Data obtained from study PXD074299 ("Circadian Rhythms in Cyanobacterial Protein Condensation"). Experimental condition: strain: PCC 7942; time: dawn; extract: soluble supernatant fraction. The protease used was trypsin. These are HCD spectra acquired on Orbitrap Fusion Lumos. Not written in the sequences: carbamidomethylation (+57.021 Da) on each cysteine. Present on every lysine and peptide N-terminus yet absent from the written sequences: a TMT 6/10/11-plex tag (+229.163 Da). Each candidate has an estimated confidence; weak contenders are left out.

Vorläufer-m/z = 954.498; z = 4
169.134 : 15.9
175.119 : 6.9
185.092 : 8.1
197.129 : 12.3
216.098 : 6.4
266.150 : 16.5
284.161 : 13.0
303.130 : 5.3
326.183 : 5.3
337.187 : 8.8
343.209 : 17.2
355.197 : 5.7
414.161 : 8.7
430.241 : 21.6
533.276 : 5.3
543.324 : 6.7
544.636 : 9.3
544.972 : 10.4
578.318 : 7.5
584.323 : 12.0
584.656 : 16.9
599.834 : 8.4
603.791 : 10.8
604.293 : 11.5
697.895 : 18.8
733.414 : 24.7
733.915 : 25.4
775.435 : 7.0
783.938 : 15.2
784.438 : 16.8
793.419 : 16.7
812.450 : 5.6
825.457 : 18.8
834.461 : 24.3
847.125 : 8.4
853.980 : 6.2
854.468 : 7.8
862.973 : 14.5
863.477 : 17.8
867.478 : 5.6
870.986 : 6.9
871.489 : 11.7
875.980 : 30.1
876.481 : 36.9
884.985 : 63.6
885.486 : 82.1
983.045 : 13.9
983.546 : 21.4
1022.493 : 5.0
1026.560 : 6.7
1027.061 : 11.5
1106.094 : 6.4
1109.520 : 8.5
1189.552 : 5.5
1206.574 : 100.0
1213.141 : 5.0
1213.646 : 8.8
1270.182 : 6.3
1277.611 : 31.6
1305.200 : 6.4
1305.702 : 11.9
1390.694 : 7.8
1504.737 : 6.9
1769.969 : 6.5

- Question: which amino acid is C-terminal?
  That is arginine (R).

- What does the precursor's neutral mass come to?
  That works out to 3813.963 Da: (m/z − 1.00728) × 4.

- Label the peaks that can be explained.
  y1 175.12
y3 343.21
y4 430.24
y5 543.32
y7 793.42
y9 1022.49
y10 1109.52
y11 1206.57
y11^2+ 603.79
y12 1277.61
y13 1390.69
y14 1504.74
b3 533.28
b9^2+ 599.83
b11^2+ 697.90
b12^2+ 733.41
b13^2+ 783.94
b14^2+ 834.46
b15^2+ 884.99
b17^2+ 983.05
b18^2+ 1026.56
b22^2+ 1213.14
b24^2+ 1305.20
y3-NH3 326.18
y11-NH3 1189.55
b14-H2O^2+ 825.46
b15-H2O^2+ 875.98
internal PV-CO 169.13
internal PS 185.09
internal PV 197.13
internal TN 216.10
internal PVS-H2O 266.15
internal PVS 284.16
internal STN 303.13
internal PVSA 355.20
internal PSND 414.16
y11^2+ isotope 604.29
b12^2+ isotope 733.92
b13^2+ isotope 784.44
b15-H2O^2+ isotope 876.48
b15^2+ isotope 885.49
b17^2+ isotope 983.55
b18^2+ isotope 1027.06
b22^2+ isotope 1213.65
b24^2+ isotope 1305.70

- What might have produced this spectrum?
  TSDRPPITTPVATTTPVSASTNLAPSNDSYLSPAR - 0.99